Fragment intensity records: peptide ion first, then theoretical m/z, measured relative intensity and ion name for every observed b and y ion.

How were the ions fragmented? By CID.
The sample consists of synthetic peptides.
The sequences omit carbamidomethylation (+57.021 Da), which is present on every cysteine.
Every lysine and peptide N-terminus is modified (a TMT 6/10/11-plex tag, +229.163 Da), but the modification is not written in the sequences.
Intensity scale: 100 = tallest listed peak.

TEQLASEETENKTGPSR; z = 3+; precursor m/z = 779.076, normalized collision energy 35
331.218 11 b1
359.204 7 y3
416.225 16 y4
437.769 9 y6 2+
460.260 29 b2
494.790 73 y7 2+
517.273 18 y5
559.312 9 y8 2+
588.319 36 b3
609.836 100 y9 2+
674.357 64 y10 2+
701.403 36 b4
738.878 9 y11 2+
772.440 13 b5
817.913 25 y13 2+
859.472 15 b6
874.531 33 y6
909.978 42 b12 2+
938.484 51 y15 2+
960.502 36 b13 2+
988.574 51 y7
1003.005 22 y16 2+
1037.539 2 b15 2+
1081.055 62 b16 2+
1117.616 31 y8
1218.605 11 b9
1347.707 24 y10
1461.691 5 b11
1563.781 4 y12
1634.818 2 y13

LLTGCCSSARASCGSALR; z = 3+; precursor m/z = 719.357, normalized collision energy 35
288.203 3 y2
332.166 1 y6 2+
343.254 18 b1
359.240 4 y3
375.682 1 y7 2+
411.200 1 y8 2+
446.272 3 y4
456.338 15 b2
489.251 3 y9 2+
503.294 9 y5
524.769 3 y10 2+
557.386 14 b3
568.285 3 y11 2+
611.802 8 y12 2+
614.407 11 b4
663.324 11 y6
668.339 22 b10 2+
691.817 16 y13 2+
703.858 24 b11 2+
747.374 7 b12 2+
750.356 20 y7
771.832 2 y14 2+
774.438 15 b5
800.343 34 y15 2+
821.393 25 y8
827.389 8 b13 2+
850.867 26 y16 2+
855.900 11 b14 2+
899.416 42 b15 2+
907.409 100 y17 2+
934.469 51 b6
977.495 12 y9
991.476 48 b17 2+
1021.501 5 b7
1048.532 1 y10
1108.533 4 b8
1135.564 2 y11
1179.570 3 b9

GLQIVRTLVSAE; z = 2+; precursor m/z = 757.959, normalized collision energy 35
400.276 4 b2
448.798 7 b6 2+
499.321 5 b7 2+
528.334 12 b3
555.863 20 b8 2+
558.325 1 y10 2+
605.398 32 b9 2+
641.418 14 b4
648.914 33 b10 2+
684.432 100 b11 2+
740.487 13 b5
775.431 5 y7
874.499 12 y8
896.588 1 b6
987.583 8 y9
997.636 2 b7
1110.720 6 b8
1115.642 4 y10
1209.788 7 b9
1296.820 2 b10

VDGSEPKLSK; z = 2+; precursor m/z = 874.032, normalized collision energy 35
329.239 6 b1
376.276 10 y1
444.266 41 b2
463.308 9 y2
501.287 4 b3
515.855 33 y5 2+
576.392 9 y3
580.376 3 y6 2+
588.319 9 b4
623.892 2 y7 2+
642.882 7 b8 2+
652.403 100 y8 2+
686.398 7 b9 2+
709.916 9 y9 2+
717.362 40 b5
814.414 3 b6
933.650 2 y4
1030.703 59 y5
1159.745 2 y6
1171.672 5 b7
1246.777 2 y7
1284.756 3 b8
1303.799 42 y8
1371.788 3 b9
1418.826 10 y9

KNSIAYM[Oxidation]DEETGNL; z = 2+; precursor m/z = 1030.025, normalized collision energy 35
587.428 7 b1
641.865 3 b7 2+
662.299 3 y6
699.379 37 b8 2+
701.471 7 b2
763.900 13 b9 2+
788.503 7 b3
828.421 43 b10 2+
878.945 23 b11 2+
901.587 27 b4
907.456 17 b12 2+
924.362 7 y8
964.477 100 b13 2+
972.624 30 b5
1135.688 20 b6
1282.723 7 b7
1397.750 10 b8
1655.835 3 b10

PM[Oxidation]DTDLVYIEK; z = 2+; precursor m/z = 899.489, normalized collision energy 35
376.276 29 y1
505.318 14 y2
589.285 57 b3
618.402 14 y3
781.466 29 y4
805.360 43 b5
880.534 14 y5
993.618 71 y6
1017.512 29 b7
1209.693 100 y8
1422.702 29 b10

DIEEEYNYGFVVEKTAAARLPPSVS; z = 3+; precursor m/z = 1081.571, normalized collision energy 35
345.197 35 b1
389.203 4 y4
458.281 27 b2
486.256 61 y5
587.324 41 b3
599.340 4 y6
713.933 41 y12 2+
716.366 47 b4
755.441 31 y7
778.454 31 y13 2+
826.478 41 y8
827.988 45 y14 2+
845.409 76 b5
877.522 29 y15 2+
897.515 47 y9
951.057 18 y16 2+
968.552 51 y10
979.567 78 y17 2+
1008.472 80 b6
1061.099 35 y18 2+
1069.600 25 y11
1087.557 10 b14 2+
1118.120 10 y19 2+
1122.515 41 b7
1138.080 33 b15 2+
1173.599 41 b16 2+
1199.652 47 y20 2+
1209.117 27 b17 2+
1244.636 39 b18 2+
1264.173 47 y21 2+
1285.579 37 b8
1322.687 84 b19 2+
1328.695 53 y22 2+
1342.600 37 b9
1379.229 100 b20 2+
1393.216 20 y23 2+
1426.858 20 y12
1427.755 14 b21 2+
1449.758 45 y24 2+
1476.281 6 b22 2+
1489.668 29 b10
1519.797 6 b23 2+
1555.901 25 y13
1569.332 2 b24 2+
1588.737 14 b11
1654.969 25 y14
1687.805 12 b12
1754.037 6 y15
1816.848 12 b13
1901.106 4 y16
1958.127 4 y17

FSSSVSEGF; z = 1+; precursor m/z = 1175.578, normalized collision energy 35
377.239 7 b1
464.271 11 b2
551.303 15 b3
638.335 39 b4
737.403 51 b5
799.347 2 y8
824.435 37 b6
953.478 100 b7
1010.499 57 b8

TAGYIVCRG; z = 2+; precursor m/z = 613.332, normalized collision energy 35
232.140 4 y2
331.218 27 b1
384.197 5 y6 2+
392.171 11 y3
402.255 16 b2
412.708 2 y7 2+
448.226 4 y8 2+
459.276 23 b3
491.239 14 y4
575.816 52 b8 2+
604.324 100 y5
622.340 36 b4
735.424 72 b5
767.387 8 y6
824.408 36 y7
834.492 76 b6
895.445 45 y8
994.523 12 b7